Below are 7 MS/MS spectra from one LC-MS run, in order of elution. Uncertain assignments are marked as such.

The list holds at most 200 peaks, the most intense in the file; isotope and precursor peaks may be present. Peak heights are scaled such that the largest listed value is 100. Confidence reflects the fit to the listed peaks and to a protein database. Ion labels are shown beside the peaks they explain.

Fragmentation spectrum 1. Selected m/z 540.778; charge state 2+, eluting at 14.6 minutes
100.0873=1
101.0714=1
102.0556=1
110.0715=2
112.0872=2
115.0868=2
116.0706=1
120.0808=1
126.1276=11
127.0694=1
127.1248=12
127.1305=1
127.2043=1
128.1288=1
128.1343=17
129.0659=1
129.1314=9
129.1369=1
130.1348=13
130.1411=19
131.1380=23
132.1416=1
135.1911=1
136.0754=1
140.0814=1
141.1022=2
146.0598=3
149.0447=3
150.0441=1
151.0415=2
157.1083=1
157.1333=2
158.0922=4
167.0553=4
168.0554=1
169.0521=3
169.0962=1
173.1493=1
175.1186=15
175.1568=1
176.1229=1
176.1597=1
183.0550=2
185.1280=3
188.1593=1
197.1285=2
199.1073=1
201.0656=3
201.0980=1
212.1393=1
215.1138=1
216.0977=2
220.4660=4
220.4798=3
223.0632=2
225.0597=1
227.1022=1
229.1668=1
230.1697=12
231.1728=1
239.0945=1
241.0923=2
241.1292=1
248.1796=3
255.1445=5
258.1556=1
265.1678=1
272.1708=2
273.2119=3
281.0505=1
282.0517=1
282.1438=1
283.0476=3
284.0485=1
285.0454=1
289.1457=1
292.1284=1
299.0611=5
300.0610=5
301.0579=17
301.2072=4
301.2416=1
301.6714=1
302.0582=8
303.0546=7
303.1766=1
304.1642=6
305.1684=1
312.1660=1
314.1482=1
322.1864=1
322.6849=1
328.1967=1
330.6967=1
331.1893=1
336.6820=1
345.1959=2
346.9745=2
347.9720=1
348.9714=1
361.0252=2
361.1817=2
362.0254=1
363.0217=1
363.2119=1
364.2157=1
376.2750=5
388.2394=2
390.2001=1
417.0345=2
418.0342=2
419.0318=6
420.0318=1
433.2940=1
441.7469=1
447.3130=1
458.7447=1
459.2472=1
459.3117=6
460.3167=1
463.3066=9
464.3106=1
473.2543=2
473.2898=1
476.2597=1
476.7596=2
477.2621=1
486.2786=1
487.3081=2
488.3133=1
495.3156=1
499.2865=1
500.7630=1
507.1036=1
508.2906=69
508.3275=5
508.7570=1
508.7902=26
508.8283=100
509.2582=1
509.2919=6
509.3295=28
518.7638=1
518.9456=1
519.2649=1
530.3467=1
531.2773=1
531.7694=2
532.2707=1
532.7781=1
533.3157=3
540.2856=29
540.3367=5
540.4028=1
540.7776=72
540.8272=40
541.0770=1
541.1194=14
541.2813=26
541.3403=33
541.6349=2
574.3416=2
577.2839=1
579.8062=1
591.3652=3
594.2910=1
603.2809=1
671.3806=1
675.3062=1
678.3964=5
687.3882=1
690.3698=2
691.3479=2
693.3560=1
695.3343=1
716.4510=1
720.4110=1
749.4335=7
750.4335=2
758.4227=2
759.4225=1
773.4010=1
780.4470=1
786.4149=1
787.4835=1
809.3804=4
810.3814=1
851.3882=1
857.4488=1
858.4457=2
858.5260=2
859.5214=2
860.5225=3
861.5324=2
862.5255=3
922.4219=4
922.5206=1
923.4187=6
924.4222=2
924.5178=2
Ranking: no confident match
Observed mass: 1079.541 Da

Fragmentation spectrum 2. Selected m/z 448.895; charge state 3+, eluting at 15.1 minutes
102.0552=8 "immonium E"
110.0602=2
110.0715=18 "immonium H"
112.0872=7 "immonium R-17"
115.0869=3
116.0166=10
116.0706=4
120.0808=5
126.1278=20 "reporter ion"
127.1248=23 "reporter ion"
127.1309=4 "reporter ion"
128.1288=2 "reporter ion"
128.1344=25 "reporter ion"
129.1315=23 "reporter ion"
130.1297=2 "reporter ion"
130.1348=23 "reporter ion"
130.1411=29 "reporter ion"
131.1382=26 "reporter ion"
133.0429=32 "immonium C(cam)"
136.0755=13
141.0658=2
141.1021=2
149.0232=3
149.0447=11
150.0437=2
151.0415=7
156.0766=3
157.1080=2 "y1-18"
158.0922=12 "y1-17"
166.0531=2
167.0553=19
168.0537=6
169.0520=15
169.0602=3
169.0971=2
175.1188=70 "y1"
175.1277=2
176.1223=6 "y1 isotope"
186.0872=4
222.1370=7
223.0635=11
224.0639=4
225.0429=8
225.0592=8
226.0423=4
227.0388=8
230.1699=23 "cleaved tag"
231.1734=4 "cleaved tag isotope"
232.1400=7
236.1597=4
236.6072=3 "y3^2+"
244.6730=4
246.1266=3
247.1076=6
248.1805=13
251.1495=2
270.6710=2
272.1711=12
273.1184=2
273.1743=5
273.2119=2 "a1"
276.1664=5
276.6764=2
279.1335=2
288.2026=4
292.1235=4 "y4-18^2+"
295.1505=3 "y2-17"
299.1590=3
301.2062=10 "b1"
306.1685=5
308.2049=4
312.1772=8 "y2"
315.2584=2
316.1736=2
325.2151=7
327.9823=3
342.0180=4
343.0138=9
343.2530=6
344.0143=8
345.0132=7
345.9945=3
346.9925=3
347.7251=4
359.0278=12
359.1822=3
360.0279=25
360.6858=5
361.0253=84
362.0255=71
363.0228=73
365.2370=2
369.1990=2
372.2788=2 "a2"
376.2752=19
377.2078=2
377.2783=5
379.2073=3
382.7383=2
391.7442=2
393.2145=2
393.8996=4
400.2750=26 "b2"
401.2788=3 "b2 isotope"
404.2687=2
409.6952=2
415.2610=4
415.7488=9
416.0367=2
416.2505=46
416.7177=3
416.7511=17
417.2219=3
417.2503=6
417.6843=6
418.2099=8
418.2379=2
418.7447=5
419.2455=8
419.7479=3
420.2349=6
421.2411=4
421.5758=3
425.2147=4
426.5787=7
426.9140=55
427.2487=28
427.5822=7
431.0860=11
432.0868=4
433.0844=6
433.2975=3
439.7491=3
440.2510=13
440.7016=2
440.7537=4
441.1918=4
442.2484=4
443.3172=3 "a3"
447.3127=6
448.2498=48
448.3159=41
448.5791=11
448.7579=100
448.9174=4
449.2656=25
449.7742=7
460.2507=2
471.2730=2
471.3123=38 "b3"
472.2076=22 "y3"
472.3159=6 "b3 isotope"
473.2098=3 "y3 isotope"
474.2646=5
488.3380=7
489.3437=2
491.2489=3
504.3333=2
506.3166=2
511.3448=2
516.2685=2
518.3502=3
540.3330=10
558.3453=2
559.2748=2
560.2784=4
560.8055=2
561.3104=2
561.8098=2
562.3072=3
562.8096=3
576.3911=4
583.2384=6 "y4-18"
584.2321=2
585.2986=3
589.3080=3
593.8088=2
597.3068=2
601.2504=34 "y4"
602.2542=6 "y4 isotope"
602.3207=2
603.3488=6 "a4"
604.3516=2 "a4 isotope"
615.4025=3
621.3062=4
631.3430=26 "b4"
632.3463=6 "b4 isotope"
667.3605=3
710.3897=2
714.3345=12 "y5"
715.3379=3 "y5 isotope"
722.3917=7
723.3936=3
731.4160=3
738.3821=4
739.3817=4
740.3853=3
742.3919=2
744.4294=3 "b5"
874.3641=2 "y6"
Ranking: {"[TMT6plex]-AVAC[Carbamidomethyl]IEC[Carbamidomethyl]HR": "99%"}
PTMs: a TMT 6/10/11-plex tag on the N-terminus, carbamidomethylation on C4 and carbamidomethylation on C7
Calculated monoisotopic mass: 1343.6641 Da
Explained intensity: 32%
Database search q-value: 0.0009
Observed mass: 1343.663 Da

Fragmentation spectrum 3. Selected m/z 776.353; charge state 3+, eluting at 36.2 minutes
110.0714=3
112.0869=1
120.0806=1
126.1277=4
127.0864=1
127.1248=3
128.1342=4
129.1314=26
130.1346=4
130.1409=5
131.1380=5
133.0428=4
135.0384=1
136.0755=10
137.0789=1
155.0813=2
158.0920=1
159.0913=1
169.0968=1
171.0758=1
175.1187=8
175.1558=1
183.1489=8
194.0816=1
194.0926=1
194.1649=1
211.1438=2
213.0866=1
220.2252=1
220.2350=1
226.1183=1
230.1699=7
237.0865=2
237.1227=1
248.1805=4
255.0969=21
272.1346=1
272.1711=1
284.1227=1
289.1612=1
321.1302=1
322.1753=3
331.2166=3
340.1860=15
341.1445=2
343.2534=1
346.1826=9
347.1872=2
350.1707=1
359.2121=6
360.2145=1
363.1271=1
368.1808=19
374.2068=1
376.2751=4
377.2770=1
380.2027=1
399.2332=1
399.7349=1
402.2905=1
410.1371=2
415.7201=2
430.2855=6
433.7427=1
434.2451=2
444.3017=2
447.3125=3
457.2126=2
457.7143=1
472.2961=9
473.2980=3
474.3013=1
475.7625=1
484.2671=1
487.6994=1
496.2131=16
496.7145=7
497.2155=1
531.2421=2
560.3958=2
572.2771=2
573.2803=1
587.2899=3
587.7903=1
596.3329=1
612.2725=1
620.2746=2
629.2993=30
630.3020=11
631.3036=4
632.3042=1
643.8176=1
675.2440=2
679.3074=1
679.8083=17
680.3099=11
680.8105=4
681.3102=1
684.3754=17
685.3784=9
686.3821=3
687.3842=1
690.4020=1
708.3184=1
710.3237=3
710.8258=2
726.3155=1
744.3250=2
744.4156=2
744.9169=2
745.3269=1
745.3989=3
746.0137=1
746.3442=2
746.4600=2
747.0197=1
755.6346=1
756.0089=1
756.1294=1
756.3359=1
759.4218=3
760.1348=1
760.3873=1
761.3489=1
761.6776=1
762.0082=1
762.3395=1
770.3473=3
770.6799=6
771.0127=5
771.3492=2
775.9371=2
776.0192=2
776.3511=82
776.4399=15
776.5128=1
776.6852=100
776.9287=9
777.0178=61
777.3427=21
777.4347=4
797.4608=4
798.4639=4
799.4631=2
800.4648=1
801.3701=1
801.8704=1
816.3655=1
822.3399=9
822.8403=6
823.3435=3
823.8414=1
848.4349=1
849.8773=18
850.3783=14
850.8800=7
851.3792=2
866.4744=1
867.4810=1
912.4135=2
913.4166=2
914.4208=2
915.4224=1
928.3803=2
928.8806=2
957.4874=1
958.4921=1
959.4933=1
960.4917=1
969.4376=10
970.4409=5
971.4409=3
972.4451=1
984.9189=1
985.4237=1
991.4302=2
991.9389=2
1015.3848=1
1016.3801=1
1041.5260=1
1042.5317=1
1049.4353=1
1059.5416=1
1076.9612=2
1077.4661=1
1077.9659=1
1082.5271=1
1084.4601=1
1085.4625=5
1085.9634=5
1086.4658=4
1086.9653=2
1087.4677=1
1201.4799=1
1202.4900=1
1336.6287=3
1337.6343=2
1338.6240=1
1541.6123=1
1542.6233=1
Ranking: unidentified
Observed mass: 2326.037 Da

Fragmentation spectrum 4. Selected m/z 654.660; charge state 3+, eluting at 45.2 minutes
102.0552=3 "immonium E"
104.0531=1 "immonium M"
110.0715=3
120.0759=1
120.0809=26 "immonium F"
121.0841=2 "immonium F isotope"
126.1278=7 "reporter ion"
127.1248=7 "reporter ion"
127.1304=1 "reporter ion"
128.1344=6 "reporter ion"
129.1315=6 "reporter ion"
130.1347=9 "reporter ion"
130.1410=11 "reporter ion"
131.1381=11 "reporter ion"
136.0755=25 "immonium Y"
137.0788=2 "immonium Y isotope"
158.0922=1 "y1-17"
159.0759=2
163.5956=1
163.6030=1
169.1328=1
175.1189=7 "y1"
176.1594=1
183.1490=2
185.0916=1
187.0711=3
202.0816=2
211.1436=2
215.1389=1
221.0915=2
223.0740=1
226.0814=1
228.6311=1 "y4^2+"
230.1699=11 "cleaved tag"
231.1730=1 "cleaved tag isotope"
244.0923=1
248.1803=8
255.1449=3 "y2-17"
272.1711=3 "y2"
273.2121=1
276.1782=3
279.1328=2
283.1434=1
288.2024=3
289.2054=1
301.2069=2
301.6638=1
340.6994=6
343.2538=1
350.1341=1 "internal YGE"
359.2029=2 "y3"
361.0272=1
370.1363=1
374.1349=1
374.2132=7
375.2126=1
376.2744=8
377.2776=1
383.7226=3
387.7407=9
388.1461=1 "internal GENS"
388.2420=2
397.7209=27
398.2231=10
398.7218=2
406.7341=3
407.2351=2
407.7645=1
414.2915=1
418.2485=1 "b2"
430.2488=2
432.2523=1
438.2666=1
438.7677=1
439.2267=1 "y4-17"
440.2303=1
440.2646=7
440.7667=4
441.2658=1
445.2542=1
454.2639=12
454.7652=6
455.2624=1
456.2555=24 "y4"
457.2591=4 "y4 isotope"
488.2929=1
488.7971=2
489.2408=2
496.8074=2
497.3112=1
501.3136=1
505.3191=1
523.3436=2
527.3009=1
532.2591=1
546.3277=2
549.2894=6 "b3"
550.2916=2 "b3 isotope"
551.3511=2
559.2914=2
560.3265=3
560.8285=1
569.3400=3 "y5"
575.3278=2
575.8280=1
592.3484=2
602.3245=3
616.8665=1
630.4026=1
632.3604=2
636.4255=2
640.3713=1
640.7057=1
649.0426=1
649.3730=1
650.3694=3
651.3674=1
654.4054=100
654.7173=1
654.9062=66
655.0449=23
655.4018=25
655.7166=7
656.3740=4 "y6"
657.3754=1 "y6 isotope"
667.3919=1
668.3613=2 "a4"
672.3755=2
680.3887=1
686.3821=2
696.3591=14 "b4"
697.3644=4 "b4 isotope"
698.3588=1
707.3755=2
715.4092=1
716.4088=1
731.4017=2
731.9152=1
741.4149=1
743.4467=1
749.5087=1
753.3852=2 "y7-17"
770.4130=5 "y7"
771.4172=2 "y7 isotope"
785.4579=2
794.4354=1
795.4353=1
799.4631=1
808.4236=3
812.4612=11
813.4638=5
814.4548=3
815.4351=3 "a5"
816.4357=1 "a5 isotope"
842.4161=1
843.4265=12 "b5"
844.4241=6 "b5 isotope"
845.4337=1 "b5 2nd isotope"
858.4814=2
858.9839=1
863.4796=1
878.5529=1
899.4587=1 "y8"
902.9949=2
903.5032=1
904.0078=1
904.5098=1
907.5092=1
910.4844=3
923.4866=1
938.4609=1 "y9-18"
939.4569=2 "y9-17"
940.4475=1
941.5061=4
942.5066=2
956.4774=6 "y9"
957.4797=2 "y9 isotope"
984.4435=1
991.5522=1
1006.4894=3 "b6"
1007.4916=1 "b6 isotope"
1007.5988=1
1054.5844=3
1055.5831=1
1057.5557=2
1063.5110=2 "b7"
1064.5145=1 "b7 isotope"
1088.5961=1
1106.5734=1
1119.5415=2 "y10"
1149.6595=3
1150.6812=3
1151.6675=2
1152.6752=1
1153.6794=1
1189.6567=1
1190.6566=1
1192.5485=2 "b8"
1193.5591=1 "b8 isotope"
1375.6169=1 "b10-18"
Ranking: {"[TMT6plex]-TSMFFYGENSLPSPR": "99%"}
PTMs: a TMT 6/10/11-plex tag on the N-terminus
Calculated monoisotopic mass: 1960.9556 Da
Explained intensity: 34%
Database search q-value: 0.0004
Protein: Glucan biosynthesis protein D (DQK91_08530, A0A6P1ZII5)
Residues: 272-286
Observed mass: 1960.958 Da

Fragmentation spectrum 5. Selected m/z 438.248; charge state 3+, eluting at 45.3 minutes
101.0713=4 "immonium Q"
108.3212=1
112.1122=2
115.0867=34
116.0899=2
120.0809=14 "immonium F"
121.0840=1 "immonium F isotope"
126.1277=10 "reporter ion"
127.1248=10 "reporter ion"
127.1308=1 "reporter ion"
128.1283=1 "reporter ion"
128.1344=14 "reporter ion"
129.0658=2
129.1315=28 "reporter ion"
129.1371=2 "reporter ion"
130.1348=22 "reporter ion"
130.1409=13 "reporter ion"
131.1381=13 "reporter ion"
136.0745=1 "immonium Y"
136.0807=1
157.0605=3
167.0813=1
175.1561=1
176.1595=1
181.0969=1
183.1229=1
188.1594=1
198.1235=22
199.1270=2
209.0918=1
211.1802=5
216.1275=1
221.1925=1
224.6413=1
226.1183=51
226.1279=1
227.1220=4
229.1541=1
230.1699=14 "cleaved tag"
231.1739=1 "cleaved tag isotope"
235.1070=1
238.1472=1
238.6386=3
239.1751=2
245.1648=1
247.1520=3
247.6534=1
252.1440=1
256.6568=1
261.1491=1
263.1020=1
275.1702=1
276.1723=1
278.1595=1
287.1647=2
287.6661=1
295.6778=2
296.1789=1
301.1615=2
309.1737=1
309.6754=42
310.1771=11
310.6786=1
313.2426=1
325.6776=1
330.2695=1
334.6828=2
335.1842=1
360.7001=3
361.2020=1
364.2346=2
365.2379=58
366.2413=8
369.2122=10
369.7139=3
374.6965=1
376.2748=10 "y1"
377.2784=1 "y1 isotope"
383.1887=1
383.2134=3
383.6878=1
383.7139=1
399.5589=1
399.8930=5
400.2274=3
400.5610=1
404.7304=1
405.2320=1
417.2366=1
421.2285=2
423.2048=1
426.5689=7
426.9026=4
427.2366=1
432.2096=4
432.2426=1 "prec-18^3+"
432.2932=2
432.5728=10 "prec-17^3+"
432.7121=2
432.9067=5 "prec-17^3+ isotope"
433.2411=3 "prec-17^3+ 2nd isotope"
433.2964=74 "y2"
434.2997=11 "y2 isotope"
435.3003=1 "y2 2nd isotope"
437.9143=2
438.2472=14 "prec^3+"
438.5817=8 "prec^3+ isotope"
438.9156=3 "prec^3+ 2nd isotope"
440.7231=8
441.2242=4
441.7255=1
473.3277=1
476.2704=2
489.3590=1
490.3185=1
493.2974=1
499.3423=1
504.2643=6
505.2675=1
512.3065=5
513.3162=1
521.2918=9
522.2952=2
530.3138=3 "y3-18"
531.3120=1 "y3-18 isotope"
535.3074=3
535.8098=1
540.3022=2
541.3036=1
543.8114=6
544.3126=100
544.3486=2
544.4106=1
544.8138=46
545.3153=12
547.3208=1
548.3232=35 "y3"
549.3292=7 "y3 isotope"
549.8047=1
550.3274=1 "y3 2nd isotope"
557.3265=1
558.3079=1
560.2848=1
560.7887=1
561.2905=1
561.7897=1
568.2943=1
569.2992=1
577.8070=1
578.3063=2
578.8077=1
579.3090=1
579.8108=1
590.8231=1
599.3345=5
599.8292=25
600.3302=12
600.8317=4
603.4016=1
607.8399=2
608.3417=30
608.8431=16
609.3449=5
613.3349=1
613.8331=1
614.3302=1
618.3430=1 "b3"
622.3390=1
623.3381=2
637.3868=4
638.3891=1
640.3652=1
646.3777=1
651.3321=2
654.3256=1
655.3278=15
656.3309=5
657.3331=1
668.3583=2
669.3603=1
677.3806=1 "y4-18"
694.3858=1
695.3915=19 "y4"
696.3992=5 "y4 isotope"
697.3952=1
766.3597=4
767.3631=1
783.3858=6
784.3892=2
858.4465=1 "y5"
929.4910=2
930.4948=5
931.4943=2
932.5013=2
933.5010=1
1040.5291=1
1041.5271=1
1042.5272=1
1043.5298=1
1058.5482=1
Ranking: {"[TMT6plex]-PQYFDGK[TMT6plex]": "95%"}
PTMs: a TMT 6/10/11-plex tag on the N-terminus and a TMT 6/10/11-plex tag on K7
Calculated monoisotopic mass: 1311.7229 Da
Explained intensity: 33%
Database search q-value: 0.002
Protein: Tripartite tricarboxylate transporter substrate binding protein (DQK91_02585, A0A6P1ZQS4)
Residues: 56-62
Observed mass: 1311.722 Da

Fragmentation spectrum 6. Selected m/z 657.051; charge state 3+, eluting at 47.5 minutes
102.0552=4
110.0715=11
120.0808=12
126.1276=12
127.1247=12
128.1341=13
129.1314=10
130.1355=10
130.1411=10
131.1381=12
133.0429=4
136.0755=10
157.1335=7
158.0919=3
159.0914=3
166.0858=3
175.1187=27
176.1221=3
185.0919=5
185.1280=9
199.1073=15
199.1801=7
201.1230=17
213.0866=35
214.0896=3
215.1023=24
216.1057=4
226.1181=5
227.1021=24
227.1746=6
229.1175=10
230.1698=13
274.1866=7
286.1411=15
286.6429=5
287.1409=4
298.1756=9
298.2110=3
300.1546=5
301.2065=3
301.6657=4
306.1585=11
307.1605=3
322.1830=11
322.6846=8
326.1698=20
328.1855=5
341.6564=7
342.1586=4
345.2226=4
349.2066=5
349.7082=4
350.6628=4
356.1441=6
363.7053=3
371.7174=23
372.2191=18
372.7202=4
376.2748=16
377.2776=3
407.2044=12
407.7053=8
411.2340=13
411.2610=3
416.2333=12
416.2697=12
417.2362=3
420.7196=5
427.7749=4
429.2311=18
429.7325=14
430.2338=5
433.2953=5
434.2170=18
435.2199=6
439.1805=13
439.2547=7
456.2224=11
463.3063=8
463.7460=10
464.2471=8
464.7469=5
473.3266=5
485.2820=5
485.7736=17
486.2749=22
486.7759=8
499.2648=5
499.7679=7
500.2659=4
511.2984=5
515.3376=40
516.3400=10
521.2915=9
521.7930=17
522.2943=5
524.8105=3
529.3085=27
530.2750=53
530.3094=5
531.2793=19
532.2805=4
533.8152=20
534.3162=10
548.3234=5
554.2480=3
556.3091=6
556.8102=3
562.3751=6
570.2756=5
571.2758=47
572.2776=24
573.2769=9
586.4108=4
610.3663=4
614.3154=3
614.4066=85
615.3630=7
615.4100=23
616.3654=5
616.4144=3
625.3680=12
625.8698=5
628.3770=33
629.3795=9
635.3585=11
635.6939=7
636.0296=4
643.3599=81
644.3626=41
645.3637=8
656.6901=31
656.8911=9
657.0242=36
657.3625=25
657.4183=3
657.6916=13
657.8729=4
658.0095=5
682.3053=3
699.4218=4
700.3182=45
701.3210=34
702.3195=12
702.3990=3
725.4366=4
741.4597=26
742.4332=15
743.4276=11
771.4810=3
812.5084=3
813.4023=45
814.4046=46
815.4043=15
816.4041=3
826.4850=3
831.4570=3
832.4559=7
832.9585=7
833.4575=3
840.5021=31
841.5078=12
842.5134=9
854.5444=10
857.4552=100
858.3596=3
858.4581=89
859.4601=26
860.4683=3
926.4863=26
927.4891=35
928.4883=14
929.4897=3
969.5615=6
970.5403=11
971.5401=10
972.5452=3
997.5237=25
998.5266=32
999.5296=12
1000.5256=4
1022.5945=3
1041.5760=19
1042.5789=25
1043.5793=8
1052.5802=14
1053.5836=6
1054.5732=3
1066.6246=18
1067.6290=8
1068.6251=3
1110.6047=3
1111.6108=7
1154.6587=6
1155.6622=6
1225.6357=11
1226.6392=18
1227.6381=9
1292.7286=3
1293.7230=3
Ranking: unassigned
Observed mass: 1968.131 Da

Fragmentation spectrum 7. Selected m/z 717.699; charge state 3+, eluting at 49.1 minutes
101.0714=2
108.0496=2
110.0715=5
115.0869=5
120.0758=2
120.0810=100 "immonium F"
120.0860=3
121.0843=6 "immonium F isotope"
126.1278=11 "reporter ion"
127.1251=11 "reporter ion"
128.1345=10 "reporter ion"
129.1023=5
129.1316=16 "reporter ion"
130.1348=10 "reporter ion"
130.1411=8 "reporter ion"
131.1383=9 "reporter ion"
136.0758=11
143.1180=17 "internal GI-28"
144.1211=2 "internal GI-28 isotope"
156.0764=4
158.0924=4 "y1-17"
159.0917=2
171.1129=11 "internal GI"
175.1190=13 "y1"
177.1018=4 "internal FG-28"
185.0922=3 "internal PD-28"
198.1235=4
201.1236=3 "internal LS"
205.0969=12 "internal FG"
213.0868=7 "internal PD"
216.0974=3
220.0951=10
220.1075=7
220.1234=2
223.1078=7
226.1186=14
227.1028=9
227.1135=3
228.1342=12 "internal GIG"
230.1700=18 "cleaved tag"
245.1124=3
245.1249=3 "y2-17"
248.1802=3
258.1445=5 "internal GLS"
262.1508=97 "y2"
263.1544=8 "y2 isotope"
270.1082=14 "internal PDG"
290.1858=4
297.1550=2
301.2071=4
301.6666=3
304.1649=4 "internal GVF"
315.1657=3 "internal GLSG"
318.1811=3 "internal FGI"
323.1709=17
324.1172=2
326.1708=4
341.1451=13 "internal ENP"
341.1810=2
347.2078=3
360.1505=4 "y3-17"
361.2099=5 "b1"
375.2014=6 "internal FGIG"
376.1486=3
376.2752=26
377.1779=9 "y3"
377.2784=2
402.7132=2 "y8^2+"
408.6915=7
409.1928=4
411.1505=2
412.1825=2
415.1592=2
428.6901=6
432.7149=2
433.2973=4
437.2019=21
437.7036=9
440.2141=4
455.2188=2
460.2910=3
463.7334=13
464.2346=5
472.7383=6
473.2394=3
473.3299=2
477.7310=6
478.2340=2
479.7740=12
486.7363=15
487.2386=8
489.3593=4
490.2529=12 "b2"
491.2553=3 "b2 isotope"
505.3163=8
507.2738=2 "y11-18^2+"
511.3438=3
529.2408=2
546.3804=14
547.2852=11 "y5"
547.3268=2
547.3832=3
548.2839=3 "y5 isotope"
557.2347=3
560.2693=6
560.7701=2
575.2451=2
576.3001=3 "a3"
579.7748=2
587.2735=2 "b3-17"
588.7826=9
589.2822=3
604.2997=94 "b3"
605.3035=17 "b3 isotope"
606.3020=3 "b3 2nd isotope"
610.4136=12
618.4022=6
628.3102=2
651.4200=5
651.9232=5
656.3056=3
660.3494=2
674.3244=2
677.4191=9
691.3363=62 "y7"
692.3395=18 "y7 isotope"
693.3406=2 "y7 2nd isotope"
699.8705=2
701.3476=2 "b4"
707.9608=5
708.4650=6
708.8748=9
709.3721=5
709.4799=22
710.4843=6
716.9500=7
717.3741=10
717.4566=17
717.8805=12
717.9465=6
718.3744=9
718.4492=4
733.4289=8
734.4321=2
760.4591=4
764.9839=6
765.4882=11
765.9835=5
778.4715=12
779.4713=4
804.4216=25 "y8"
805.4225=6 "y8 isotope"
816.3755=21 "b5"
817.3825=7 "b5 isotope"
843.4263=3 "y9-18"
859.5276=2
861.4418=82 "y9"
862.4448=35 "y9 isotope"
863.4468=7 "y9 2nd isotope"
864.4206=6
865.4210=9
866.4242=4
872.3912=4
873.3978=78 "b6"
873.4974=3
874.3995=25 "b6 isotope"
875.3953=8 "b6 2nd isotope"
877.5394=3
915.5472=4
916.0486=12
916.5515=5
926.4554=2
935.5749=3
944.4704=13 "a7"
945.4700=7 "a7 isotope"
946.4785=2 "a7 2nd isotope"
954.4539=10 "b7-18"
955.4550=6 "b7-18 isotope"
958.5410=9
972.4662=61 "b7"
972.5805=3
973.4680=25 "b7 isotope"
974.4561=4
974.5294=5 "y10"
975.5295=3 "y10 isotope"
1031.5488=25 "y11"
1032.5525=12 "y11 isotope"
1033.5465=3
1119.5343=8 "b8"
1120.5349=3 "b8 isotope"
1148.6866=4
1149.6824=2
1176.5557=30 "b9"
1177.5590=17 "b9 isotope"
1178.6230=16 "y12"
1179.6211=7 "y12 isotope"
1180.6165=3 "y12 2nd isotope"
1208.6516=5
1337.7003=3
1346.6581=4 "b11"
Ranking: {"[TMT6plex]-MENPDGVFGIGLSGGLDSR selected as M+1": "99%"}
PTMs: a TMT 6/10/11-plex tag on the N-terminus
Calculated monoisotopic mass: 2149.0677 Da
Explained intensity: 64%
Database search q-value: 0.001
Observed mass: 2150.075 Da (M+1 peak)

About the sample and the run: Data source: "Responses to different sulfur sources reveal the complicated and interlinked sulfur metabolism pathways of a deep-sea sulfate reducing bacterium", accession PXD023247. Sampled organism(s): Oceanidesulfovibrio marinus. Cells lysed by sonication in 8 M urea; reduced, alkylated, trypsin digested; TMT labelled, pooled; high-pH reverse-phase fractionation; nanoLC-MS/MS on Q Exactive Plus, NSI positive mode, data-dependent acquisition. Protein digestion was performed with trypsin. How were the spectra acquired? On Q Exactive Plus, using HCD.